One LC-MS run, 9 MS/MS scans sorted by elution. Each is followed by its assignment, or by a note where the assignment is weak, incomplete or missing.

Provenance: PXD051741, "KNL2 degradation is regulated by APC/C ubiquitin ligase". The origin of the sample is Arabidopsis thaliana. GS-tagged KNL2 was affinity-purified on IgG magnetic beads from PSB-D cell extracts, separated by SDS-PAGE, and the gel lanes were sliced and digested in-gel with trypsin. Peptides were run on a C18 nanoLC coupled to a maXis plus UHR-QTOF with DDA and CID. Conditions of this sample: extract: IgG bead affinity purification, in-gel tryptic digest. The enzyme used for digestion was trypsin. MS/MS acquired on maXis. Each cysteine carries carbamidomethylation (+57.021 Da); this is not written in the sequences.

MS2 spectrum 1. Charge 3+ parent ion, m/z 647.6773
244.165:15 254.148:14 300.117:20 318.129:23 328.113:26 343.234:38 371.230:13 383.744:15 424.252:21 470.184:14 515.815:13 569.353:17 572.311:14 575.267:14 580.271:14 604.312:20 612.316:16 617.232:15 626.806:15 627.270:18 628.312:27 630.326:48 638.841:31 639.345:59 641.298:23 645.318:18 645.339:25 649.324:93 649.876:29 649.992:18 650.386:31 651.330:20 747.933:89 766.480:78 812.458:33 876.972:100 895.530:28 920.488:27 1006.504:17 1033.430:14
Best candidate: TSEESAAEIKEPPTKPVK [90%]
Modifications: none
Elemental formula: C84H141N21O31
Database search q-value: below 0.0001
Protein: Peptidyl-prolyl cis-trans isomerase CYP57 (CYP57, Q6Q152)
Order not shown by the fragments: S5-K10, P12-K15, P16-K18
What each peak is:
b(3)-H2O: 300.117
b(3): 318.129
y(3): 343.234
internal-EIK: 371.230
y(7) 2+: 383.744
internal-PPTK: 424.252
y(14) 2+: 747.933
y(7): 766.480
y(15) 2+: 812.458
y(16) 2+: 876.972
y(8): 895.530
y(17) 2+: 920.488

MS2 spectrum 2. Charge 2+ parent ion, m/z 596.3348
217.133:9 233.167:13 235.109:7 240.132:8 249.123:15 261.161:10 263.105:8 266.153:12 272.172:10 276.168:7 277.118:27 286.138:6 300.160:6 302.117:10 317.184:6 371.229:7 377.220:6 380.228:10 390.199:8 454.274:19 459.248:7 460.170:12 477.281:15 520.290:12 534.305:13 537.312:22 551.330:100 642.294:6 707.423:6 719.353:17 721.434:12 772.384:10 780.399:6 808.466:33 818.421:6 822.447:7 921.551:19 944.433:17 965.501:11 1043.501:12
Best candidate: LLFVTENDIK [90%]
Modifications: none
Elemental formula: C55H90N12O17
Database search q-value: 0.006
Order not shown by the fragments: T5-K10
What each peak is:
y(6): 719.353
y(7): 818.421
y(8): 965.501

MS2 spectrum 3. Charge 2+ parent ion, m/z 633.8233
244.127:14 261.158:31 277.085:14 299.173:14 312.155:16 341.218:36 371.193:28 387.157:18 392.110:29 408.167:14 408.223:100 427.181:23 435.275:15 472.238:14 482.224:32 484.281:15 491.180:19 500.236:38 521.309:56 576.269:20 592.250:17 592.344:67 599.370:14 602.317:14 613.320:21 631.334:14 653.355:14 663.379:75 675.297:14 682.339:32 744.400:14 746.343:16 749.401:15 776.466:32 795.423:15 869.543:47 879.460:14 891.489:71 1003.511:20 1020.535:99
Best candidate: VM(ox)EDIAAIFNK [99%]
Modifications: oxidation on M2
Elemental formula: C56H91N13O18S
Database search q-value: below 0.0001
Order not shown by the fragments: V1-M2, N10-K11
What each peak is:
y(2)-NH3: 244.127
y(2): 261.158
internal-M(ox)E: 277.085
b(3)-CH4SO: 312.155
internal-DIAA: 371.193
internal-M(ox)ED: 392.110
y(3): 408.223
b(4)-CH4SO: 427.181
b(4): 491.180
y(4): 521.309
y(5): 592.344
y(6): 663.379
b(6): 675.297
b(7)-CH4SO: 682.339
b(7): 746.343
y(7): 776.466
b(8)-CH4SO: 795.423
y(8): 891.489
y(9)-NH3: 1003.511
y(9): 1020.535

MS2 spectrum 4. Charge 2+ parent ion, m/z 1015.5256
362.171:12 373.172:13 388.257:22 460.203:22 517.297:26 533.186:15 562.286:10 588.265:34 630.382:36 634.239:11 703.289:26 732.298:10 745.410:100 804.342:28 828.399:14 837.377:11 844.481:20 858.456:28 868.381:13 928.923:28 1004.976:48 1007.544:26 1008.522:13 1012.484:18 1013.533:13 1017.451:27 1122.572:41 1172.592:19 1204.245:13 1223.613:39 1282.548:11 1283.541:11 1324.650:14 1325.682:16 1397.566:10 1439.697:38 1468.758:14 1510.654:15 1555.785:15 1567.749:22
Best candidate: DFVISPDGNKVPVSELEGK [60%]; other [40%]
What each peak is:
b(3): 362.171
b(5): 562.286
y(8): 858.456
b(11): 1172.592
y(14): 1468.758
y(15): 1555.785
b(15)-NH3: 1567.749
Probably co-isolated: AVSDSQDTTDYVDLEQLK, charge 2, m/z 1013.98; its peaks: b(4) 373.172, y(3) 388.257, b(5) 460.203, y(4) 517.297, y(5) 630.382, b(7) 703.289, y(6) 745.410, y(7) 844.481, y(8) 1007.544, y(9) 1122.572, y(10) 1223.613, b(12) 1282.548, b(13) 1397.566, b(14) 1510.654

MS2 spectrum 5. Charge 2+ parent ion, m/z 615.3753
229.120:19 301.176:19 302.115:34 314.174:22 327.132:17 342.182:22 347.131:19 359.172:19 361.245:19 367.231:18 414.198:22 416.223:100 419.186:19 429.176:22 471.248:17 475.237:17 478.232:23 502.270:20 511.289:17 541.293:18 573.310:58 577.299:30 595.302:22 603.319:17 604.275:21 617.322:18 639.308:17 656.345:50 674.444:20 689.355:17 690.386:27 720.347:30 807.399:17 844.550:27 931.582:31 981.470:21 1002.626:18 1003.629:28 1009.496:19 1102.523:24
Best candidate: NIASGLISITLK [90%]
Modifications: none
Elemental formula: C55H100N14O17
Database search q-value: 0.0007
Order not shown by the fragments: N1-I2, G5-L6, I7-I9, T10-K12
What each peak is:
y(3): 361.245
y(6): 674.444
y(8): 844.550
y(9): 931.582
y(10): 1002.626

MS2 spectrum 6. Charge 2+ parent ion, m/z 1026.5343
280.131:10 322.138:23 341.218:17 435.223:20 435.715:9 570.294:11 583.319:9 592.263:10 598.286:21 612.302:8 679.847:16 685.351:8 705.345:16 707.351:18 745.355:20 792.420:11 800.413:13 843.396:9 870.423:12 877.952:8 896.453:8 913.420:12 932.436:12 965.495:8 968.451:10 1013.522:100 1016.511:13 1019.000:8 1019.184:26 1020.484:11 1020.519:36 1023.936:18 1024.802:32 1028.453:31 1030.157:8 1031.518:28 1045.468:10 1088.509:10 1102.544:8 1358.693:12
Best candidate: LVAFDKFDNTAEALEAVAK [60%]; other [40%]
What each peak is: nothing assigned

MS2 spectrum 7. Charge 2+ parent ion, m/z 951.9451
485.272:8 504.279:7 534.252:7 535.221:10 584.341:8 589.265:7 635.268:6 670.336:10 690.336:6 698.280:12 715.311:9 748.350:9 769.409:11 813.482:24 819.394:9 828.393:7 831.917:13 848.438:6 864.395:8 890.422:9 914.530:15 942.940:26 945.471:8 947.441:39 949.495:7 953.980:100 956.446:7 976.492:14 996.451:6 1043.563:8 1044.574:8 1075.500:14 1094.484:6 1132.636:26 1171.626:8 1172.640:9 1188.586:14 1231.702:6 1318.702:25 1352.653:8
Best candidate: QFFEYLQGEAESGLER [90%]
Modifications: none
Elemental formula: C85H123N21O29
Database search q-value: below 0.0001
Order not shown by the fragments: Q1-Y5, E9-A10, E11-R16
What each peak is:
internal-EYLQ: 534.252
b(4)-NH3: 535.221
y(6): 690.336
b(5)-NH3: 698.280
b(5): 715.311
b(6): 828.393
y(8): 890.422
prec-H2O 2+: 942.940
y(9): 947.441
b(7): 956.446
b(8)-NH3: 996.451
y(10): 1075.500
y(11): 1188.586

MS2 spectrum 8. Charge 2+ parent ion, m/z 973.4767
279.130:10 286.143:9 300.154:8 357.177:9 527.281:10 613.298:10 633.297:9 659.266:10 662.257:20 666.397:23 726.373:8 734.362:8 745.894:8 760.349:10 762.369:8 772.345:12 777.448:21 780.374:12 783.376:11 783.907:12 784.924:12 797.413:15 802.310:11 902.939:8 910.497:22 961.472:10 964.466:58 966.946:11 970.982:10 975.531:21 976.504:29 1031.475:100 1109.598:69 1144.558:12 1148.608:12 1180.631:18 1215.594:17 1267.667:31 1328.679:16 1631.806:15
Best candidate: QWGSGYSAPYAFIETLR [90%]
Modifications: none
Elemental formula: C91H128N22O26
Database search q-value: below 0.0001
Protein: CBS domain-containing protein CBSCBSPB3 (CBSCBSPB3, Q9LF97)
Order not shown by the fragments: Q1-W2, G3-Y6, P9-R17
What each peak is:
b(6)-NH3: 662.257
prec-H2O 2+: 964.466
y(9): 1109.598
y(10): 1180.631
y(11): 1267.667
y(15): 1631.806

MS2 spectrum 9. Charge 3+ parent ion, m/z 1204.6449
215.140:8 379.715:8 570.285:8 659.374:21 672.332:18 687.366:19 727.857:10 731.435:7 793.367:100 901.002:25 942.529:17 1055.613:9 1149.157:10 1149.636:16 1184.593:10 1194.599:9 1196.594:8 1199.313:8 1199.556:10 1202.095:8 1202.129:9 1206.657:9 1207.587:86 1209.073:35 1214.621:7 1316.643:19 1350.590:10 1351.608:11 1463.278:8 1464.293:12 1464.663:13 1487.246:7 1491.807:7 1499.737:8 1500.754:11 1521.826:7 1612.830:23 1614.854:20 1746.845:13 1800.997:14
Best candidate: GPNTVTPEILKPDVIGPGVNILAGWSDAIGPTGLDK [60%]; other [40%]
What each peak is:
b(6): 570.285
y(7): 687.366
y(13): 1316.643
b(29) 2+: 1463.278
y(29)-H2O 2+: 1464.293
b(30) 2+: 1491.807
y(15): 1500.754
y(30) 2+: 1521.826
b(16)-NH3: 1614.854
Probably co-isolated: VLDALFPSVLGGTCAIPGAFGCGK, charge 2, m/z 1204.11; its peaks: b(6) 659.374, y(8) 793.367, b(9) 942.529, b(10) 1055.613